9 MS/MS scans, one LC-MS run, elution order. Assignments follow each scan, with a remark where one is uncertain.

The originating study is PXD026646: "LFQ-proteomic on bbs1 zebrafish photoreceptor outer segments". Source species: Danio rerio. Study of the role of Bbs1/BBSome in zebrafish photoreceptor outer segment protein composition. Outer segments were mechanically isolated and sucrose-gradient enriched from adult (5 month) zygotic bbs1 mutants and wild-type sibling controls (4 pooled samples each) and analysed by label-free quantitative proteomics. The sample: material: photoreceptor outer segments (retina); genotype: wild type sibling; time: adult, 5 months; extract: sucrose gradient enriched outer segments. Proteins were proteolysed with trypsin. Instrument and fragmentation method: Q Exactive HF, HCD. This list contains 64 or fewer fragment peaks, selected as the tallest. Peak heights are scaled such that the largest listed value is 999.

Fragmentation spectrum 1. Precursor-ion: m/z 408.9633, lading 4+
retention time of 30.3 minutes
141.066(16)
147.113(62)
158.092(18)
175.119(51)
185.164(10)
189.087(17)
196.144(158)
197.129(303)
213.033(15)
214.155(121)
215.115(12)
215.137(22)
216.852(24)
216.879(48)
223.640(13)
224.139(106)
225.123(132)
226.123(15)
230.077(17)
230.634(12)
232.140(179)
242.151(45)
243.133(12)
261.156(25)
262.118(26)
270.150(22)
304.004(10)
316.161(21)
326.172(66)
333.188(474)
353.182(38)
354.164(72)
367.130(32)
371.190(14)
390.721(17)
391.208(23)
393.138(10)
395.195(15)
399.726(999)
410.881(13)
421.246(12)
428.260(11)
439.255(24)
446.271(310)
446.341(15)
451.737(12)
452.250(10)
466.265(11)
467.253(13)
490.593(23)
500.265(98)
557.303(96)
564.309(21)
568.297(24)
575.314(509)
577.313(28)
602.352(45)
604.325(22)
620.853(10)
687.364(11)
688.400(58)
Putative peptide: YDNLKPIAEEERR (90%)
Chemical formula: C70H113N21O24
Peaks accounted for: y1 +R = 175.12; y3^2 +ER = 230.63; y6^2 +AEE = 395.20; y7^2 +I = 451.74; y8^2 +P = 500.27; y9^2 +K = 564.31; y10^2 +L = 620.85; y11^3 +N = 452.25; y12^3 +D = 490.59; b3 +YDN = 393.14; y1-NH3 = 158.09

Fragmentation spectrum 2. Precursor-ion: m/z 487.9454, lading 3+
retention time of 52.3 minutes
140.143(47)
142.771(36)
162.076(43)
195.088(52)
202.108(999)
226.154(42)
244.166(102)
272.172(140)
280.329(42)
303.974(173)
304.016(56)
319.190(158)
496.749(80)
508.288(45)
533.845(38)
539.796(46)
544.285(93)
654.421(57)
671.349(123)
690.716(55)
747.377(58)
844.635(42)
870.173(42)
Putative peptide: HGSIIYHPSILPK (99%)
Chemical formula: C69H108N18O17
Peaks accounted for: y2 +PK = 244.17; y6 = 654.42; b2 +HG = 195.09; b5 +SII = 508.29; b6 +Y = 671.35; b9^2 +HPS = 496.75; y2-H2O = 226.15; b10-H2O^2 = 544.29

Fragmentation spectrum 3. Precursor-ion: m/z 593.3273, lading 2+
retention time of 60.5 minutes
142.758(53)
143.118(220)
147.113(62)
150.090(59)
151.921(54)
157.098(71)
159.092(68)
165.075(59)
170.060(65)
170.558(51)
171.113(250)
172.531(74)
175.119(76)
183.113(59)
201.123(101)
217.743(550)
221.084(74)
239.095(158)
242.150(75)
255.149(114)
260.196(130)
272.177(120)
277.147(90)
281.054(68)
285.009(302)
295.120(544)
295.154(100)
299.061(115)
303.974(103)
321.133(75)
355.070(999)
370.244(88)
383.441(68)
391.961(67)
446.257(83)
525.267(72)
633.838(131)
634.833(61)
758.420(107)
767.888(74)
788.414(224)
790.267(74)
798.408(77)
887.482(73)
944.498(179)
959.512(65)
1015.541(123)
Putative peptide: GLAGVENVADLK (99%)
Chemical formula: C51H88N14O18
Peaks accounted for: y1 +K = 147.11; y2 +L = 260.20; y4 +AD = 446.26; y7 +ENV = 788.41; y8 +V = 887.48; y9 +G = 944.50; y10 +A = 1015.54; b2 +GL = 171.11; b3 +A = 242.15; a2 = 143.12

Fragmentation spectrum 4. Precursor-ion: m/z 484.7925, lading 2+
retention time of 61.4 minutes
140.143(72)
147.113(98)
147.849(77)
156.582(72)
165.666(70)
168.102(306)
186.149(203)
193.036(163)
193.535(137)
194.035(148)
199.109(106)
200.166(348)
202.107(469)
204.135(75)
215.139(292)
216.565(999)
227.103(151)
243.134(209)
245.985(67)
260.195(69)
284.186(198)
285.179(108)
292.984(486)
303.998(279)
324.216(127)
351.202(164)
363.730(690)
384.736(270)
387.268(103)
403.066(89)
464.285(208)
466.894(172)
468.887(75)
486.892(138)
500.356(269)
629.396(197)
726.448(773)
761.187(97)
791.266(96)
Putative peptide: LEPEILVR (95%)
Chemical formula: C44H77N11O13
Peaks accounted for: y3 +LVR = 387.27; y4 +I = 500.36; y5 +E = 629.40; y6 +P = 726.45; y6^2 = 363.73; b2 +LE = 243.13; a2 = 215.14

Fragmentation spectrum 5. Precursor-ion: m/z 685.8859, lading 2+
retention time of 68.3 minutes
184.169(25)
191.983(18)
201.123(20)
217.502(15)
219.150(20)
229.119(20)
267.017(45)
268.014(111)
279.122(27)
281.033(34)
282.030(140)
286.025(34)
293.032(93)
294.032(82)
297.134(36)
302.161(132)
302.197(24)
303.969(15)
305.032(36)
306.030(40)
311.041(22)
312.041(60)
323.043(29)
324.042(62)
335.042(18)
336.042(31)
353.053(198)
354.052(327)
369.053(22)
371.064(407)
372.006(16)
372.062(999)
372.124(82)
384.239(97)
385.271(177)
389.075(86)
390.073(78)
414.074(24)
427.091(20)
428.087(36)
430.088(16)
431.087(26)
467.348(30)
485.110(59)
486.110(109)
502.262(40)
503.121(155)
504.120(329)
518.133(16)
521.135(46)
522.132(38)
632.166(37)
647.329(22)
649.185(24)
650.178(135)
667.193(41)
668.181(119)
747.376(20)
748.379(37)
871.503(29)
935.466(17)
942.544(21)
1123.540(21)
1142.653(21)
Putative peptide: VESLAGQLANLQK (90%)
Chemical formula: C59H103N17O20
Peaks accounted for: y8 = 871.50; y9 +A = 942.54; y11 +SL = 1142.65; b2 +VE = 229.12; a2 = 201.12

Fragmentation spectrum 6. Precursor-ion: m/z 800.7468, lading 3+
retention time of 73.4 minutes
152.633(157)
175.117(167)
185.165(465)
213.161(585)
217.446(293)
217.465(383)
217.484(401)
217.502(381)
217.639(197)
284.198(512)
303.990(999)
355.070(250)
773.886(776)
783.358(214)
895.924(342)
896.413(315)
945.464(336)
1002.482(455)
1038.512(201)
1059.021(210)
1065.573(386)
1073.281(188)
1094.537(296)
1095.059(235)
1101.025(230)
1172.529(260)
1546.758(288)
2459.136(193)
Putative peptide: VIAINVEDPDSSSLNSIEDVRK (90%)
Chemical formula: C101H170N28O39
Peaks accounted for: y14 = 1546.76; y14^2 = 773.89; y16^2 +ED = 895.92; y17^2 +V = 945.46; y18^2 +N = 1002.48; y19^2 +I = 1059.02; y20^2 +A = 1094.54; b2 +VI = 213.16; b3 +A = 284.20; a2 = 185.17

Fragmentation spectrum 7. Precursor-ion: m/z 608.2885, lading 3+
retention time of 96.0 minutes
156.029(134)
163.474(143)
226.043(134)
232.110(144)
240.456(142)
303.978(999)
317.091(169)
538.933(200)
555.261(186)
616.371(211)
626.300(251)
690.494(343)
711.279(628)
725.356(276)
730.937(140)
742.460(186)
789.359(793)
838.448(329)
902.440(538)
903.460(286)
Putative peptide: SSC[Carbamidomethyl]VYNPLIYAFM[Oxidation]NK (90%)
Chemical formula: C82H123N19O24S2
Peaks accounted for: y4 = 555.26; y5 +A = 626.30; y6 +Y = 789.36; y7 +I = 902.44; b6 = 711.28; y7-CH4SO = 838.45; b3-H2O = 317.09

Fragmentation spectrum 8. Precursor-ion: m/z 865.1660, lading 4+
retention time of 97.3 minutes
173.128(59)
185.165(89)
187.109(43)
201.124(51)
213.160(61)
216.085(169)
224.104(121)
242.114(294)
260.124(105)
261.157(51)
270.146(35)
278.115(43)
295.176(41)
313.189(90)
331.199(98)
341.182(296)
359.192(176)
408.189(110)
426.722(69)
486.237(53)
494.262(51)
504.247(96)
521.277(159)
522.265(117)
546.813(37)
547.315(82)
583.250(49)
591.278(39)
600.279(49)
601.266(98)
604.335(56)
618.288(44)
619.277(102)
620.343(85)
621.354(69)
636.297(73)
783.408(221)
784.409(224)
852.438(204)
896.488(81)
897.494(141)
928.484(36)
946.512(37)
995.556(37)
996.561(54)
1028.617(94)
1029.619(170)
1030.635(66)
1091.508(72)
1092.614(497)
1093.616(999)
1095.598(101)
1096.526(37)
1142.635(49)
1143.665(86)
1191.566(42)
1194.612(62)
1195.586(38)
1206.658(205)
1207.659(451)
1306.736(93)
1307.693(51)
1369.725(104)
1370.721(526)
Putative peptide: VITVEDHYYEGGLGEAVC[Carbamidomethyl]SAIVNEPGFTFQR (60%)
Peaks accounted for: y7 = 852.44; y7^2 = 426.72; b2 +VI = 213.16; y21-NH3^2 = 1096.53; a2 = 185.17

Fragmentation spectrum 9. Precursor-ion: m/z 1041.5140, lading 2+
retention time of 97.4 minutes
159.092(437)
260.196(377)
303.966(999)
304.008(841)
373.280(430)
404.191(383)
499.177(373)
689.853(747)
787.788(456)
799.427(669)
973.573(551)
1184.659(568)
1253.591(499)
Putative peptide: YGYDLNDGPNPDFQLLLK (90%)
Chemical formula: C96H140N22O30
Peaks accounted for: y2 +LK = 260.20; y3 +L = 373.28; y8 = 973.57; y10 +PN = 1184.66; b4 = 499.18